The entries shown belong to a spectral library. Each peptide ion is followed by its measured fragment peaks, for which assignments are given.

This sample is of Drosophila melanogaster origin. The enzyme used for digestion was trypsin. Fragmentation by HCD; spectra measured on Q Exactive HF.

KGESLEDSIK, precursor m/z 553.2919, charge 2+
mz 84.046 intensity 0.05 "Imm-E-H2O"
mz 84.082 intensity 1.00 "Imm-K-NH3"
mz 86.097 intensity 0.44 "Imm-L/I"
mz 101.108 intensity 0.10 "a1"
mz 108.731 intensity 0.05
mz 110.072 intensity 0.08
mz 114.737 intensity 0.04
mz 115.859 intensity 0.05
mz 120.081 intensity 0.08
mz 123.711 intensity 0.06
mz 129.103 intensity 0.60 "y1-H2O"
mz 130.087 intensity 0.22 "y1-NH3"
mz 136.079 intensity 0.05
mz 147.113 intensity 0.49 "y1"
mz 164.703 intensity 0.07
mz 173.129 intensity 0.09
mz 175.120 intensity 0.10
mz 180.796 intensity 0.05
mz 186.125 intensity 0.08 "b2"
mz 187.145 intensity 0.15
mz 193.297 intensity 0.05
mz 203.101 intensity 0.05
mz 204.135 intensity 0.08
mz 218.499 intensity 0.14
mz 218.521 intensity 0.05
mz 229.713 intensity 0.04
mz 241.081 intensity 0.06
mz 259.093 intensity 0.07
mz 260.197 intensity 0.06 "y2"
mz 303.468 intensity 0.16
mz 315.169 intensity 0.07 "b3"
mz 347.230 intensity 0.23 "y3"
mz 352.213 intensity 0.06
mz 388.199 intensity 0.05
mz 433.548 intensity 0.05
mz 436.678 intensity 0.05
mz 439.667 intensity 0.08
mz 488.693 intensity 0.07
mz 504.211 intensity 0.06
mz 543.745 intensity 0.09
mz 544.777 intensity 0.14 "precursor-NH3 2+"
mz 627.084 intensity 0.06
mz 653.679 intensity 0.06
mz 704.380 intensity 0.05 "y6"
mz 733.329 intensity 0.07
mz 759.351 intensity 0.13 "b7"
mz 791.418 intensity 0.13 "y7"
mz 828.371 intensity 0.07 "b8-H2O"
mz 846.385 intensity 0.23 "b8"
mz 890.444 intensity 0.06
mz 920.452 intensity 0.12 "y8"
mz 931.466 intensity 0.15
mz 941.460 intensity 0.10 "b9-H2O"
mz 949.418 intensity 0.06
mz 959.464 intensity 0.15 "b9"
mz 977.484 intensity 0.58 "y9"
mz 1029.451 intensity 0.06
Match probability: 99%

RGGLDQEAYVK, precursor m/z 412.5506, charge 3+
mz 86.097 intensity 0.18 "Imm-L/I"
mz 88.040 intensity 0.07 "Imm-D"
mz 96.321 intensity 0.03
mz 101.071 intensity 0.04 "Imm-Q"
mz 110.072 intensity 0.19
mz 120.081 intensity 0.12
mz 129.066 intensity 0.04
mz 129.102 intensity 0.14 "y1-H2O"
mz 130.087 intensity 0.09 "y1-NH3"
mz 136.076 intensity 0.15 "Imm-Y"
mz 144.081 intensity 1.00
mz 147.113 intensity 0.17 "y1"
mz 170.060 intensity 0.06
mz 171.077 intensity 0.07
mz 171.092 intensity 0.13
mz 181.060 intensity 0.03
mz 182.060 intensity 0.14
mz 185.165 intensity 0.04
mz 189.089 intensity 0.07
mz 199.179 intensity 0.05
mz 217.082 intensity 0.06
mz 217.751 intensity 0.08
mz 218.151 intensity 0.04
mz 226.155 intensity 0.04
mz 227.825 intensity 0.04
mz 244.166 intensity 0.26
mz 246.181 intensity 0.04 "y2"
mz 251.153 intensity 0.05
mz 262.142 intensity 0.06
mz 271.151 intensity 0.09 "b3"
mz 298.674 intensity 0.07
mz 303.485 intensity 0.16
mz 332.193 intensity 0.06
mz 333.654 intensity 0.04
mz 345.122 intensity 0.04
mz 346.133 intensity 0.04
mz 356.240 intensity 0.10 "a4"
mz 384.237 intensity 0.15 "b4"
mz 390.191 intensity 0.04
mz 396.205 intensity 0.04
mz 397.198 intensity 0.03
mz 407.231 intensity 0.06
mz 461.234 intensity 0.10
mz 480.282 intensity 0.09 "y4"
mz 499.266 intensity 0.14 "b5"
mz 596.341 intensity 0.09
mz 599.247 intensity 0.08
mz 607.348 intensity 0.13
mz 609.324 intensity 0.08 "y5"
mz 612.284 intensity 0.07
mz 617.259 intensity 0.05
mz 624.296 intensity 0.19
mz 627.326 intensity 0.07 "b6"
mz 645.255 intensity 0.13
mz 662.280 intensity 0.10
mz 666.304 intensity 0.05
mz 679.297 intensity 0.05
mz 720.370 intensity 0.06
mz 722.371 intensity 0.06
mz 736.495 intensity 0.04
mz 850.294 intensity 0.04
Match probability: 99%

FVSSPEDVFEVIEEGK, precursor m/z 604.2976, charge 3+
mz 128.392 intensity 0.11
mz 129.102 intensity 0.27 "y1-H2O"
mz 136.077 intensity 0.13
mz 147.113 intensity 0.19 "y1"
mz 169.136 intensity 0.11
mz 173.128 intensity 0.13
mz 175.119 intensity 0.26
mz 187.108 intensity 0.21 "y2-NH3"
mz 201.125 intensity 0.13 "internal EV-CO"
mz 204.135 intensity 0.43 "y2"
mz 215.139 intensity 0.15 "internal IE-CO"
mz 216.099 intensity 0.11
mz 219.149 intensity 0.81 "a2"
mz 227.104 intensity 0.13 "internal PE"
mz 229.120 intensity 0.13 "internal EV"
mz 243.134 intensity 0.13 "internal IE"
mz 247.145 intensity 0.31 "b2"
mz 249.123 intensity 0.26 "internal FE-CO"
mz 268.093 intensity 0.12
mz 277.118 intensity 0.32 "internal FE"
mz 286.105 intensity 0.31
mz 303.462 intensity 0.53
mz 303.506 intensity 0.38
mz 315.167 intensity 0.28 "y3-H2O"
mz 333.178 intensity 0.42 "y3"
mz 342.130 intensity 0.87 "internal PED"
mz 372.183 intensity 0.16
mz 403.202 intensity 0.18 "b4-H2O"
mz 426.203 intensity 0.15
mz 441.200 intensity 0.32 "internal PEDV"
mz 444.212 intensity 0.25 "y4-H2O"
mz 462.221 intensity 0.81 "y4"
mz 508.566 intensity 0.12
mz 525.289 intensity 0.27
mz 529.342 intensity 0.14
mz 554.821 intensity 0.13
mz 575.306 intensity 0.94 "y5"
mz 576.301 intensity 0.20
mz 577.270 intensity 0.13
mz 597.252 intensity 0.14
mz 674.373 intensity 1.00 "y6"
mz 676.377 intensity 0.31
mz 677.365 intensity 0.13
mz 686.335 intensity 0.15
mz 725.472 intensity 0.18
mz 744.325 intensity 0.20 "b7-H2O"
mz 762.327 intensity 0.59 "b7"
mz 785.409 intensity 0.35 "y7-H2O"
mz 788.380 intensity 0.15
mz 789.469 intensity 0.48
mz 803.417 intensity 0.96 "y7"
mz 843.379 intensity 0.20
mz 861.397 intensity 0.20 "b8"
mz 950.488 intensity 0.97 "y8"
mz 1688.931 intensity 0.16
Match probability: 99%